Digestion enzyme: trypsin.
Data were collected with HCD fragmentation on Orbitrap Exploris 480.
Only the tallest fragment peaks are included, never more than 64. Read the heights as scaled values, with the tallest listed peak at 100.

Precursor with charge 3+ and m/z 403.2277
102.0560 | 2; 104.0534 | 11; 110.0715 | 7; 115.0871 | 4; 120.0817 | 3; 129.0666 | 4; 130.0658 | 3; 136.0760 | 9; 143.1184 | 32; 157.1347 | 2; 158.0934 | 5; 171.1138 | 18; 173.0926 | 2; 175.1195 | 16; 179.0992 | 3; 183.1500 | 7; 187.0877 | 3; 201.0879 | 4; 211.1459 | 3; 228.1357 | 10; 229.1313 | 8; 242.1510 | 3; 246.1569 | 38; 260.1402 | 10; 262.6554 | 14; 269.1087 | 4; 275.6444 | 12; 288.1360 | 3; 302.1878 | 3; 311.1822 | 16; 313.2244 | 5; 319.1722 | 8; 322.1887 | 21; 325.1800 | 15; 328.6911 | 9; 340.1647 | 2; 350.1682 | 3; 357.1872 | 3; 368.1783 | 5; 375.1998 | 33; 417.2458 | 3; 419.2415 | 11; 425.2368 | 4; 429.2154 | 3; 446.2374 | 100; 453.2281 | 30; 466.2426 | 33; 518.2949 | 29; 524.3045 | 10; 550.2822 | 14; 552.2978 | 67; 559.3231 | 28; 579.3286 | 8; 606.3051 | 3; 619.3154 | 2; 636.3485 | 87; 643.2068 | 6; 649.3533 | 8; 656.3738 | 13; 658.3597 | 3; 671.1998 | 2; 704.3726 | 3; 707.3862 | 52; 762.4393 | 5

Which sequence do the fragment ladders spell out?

The precursor is at m/z 403.2277, its charge is 3+, and its neutral mass is 1206.661 Da.

y series read C-terminus first; origin at water plus a proton (19.018):
y1 175.1195: +156.1017 = R
y2 246.1569: +71.0374 = A
y3 375.1998: +129.0429 = E
y4 446.2374: +71.0376 = A
y5 559.3231: +113.0857 = L/I
y6 656.3738: +97.0507 = P
Remaining mass between the last y ion and MH+: 551.29 = a gap that this step does not resolve

b ions in order from the N-terminus, measured from a proton (1.007):
b(n) 322.1887: +321.1814 = a gap that this step does not resolve
b(n) 453.2281: +131.0394 = M
b(n) 552.2978: +99.0697 = V
b(n) 649.3533: +97.0555 = P
b(n) 762.4393: +113.0860 = L/I

From these steps alone: <321.1814>MVPLAEAR. Each L may be isoleucine.

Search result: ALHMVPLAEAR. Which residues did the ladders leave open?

321.1814: ALH, 321.180 by calculation
Total: 1206.654 Da calculated, 1206.661 Da from the precursor.

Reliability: secure, 99%
Identified fragments:
imm. E 102.0560
imm. M 104.0534
imm. H 110.0715
a(2) 157.1347
y(1)-NH3 158.0934
internal AE-CO 173.0926
y(1) 175.1195
y(3)-H2O++ 179.0992
internal PL-CO 183.1500
internal AE 201.0879
internal PL 211.1459
y(2)-NH3 229.1313
y(2) 246.1569
internal HM 269.1087
b(3) 322.1887
b(6)++ 325.1800
y(6)++ 328.6911
y(3)-H2O 357.1872
internal HMV 368.1783
y(3) 375.1998
a(4) 425.2368
y(4)-NH3 429.2154
y(4) 446.2374
b(4) 453.2281
a(5) 524.3045
b(5) 552.2978
y(5) 559.3231
b(6) 649.3533
y(6) 656.3738
b(7) 762.4393
Likely interfering peptide: VAGLFSGR [z=2] - b(2) 171.1138, b(3) 228.1357, y(3) 319.1722, y(4) 466.2426, y(5) 579.3286, y(6) 636.3485, y(7) 707.3862